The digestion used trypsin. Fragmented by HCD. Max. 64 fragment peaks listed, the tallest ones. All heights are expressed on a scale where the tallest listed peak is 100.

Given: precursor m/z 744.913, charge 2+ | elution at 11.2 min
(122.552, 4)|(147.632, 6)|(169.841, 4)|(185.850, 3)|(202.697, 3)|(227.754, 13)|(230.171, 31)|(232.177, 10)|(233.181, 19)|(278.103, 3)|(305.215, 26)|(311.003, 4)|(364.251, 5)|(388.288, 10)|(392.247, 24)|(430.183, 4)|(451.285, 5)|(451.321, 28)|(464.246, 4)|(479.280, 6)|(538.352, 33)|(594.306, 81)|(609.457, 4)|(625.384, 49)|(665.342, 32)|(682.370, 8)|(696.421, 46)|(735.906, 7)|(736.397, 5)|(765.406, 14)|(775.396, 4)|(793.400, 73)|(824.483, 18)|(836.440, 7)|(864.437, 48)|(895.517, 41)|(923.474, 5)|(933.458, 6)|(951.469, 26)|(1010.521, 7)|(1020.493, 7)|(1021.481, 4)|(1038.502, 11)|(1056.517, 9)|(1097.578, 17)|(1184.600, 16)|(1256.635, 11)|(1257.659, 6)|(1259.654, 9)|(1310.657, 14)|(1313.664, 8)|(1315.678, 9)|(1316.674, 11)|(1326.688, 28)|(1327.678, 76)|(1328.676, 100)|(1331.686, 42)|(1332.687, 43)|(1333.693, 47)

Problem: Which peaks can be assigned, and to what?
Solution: 305.215 -> cleaved tag | 364.251 -> a1 | 392.247 -> b1 | 451.285 -> a2 | 451.321 -> y1 | 479.280 -> b2 | 538.352 -> y2 | 594.306 -> b3 | 625.384 -> y3 | 665.342 -> b4 | 696.421 -> y4 | 735.906 -> prec-H2O^2 | 736.397 -> prec-NH3^2 | 765.406 -> a5 | 775.396 -> b5-H2O | 793.400 -> b5 | 824.483 -> y5 | 836.440 -> a6 | 864.437 -> b6 | 895.517 -> y6 | 923.474 -> a7 | 933.458 -> b7-H2O | 951.469 -> b7 | 1020.493 -> b8-H2O | 1021.481 -> b8-NH3 | 1038.502 -> b8 | 1097.578 -> y8

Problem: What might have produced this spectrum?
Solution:
- (tmtpro)-SSDAQASSK(tmtpro): 99%